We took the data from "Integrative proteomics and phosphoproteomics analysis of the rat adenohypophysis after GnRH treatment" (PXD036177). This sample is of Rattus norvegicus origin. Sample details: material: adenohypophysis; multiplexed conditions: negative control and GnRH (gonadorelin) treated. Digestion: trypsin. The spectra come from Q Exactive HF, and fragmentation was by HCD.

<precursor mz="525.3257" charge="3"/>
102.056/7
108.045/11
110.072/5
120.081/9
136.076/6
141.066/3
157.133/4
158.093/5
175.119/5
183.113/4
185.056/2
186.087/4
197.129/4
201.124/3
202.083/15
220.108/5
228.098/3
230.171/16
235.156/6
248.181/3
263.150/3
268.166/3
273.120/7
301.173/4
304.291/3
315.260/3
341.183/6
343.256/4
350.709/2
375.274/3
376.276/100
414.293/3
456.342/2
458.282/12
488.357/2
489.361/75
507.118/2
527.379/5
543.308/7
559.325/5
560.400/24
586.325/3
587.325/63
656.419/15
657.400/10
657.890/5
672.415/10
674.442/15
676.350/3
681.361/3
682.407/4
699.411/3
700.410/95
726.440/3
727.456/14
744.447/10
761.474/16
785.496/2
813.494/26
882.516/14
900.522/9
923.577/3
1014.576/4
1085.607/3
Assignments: imm. E (102.06), NA-CO internal (158.09), LS-H2O internal (183.11), NA internal (186.09), LS internal (201.12), SN internal (202.08), tag ion (230.17), SNA internal (273.12), a1 (315.26), b1 (343.26), y1 (376.28), b2 (458.28), y2 (489.36), a3 (559.33), y3 (560.40), b3 (587.33), a4 (672.42), y4 (674.44), b4 (700.41), y5-NH3 (744.45), y5 (761.47), a5 (785.50), b5 (813.49), b6-H2O (882.52), b6 (900.52), b7 (1014.58), b8 (1085.61)
Peptide candidates:
1. (tmt)-IN(deam)EILSNALK(tmt) (very high, 99%)
Calculated monoisotopic mass: 1572.9493 Da
Share of listed intensity explained: 76%
Neutral mass: 1572.955 Da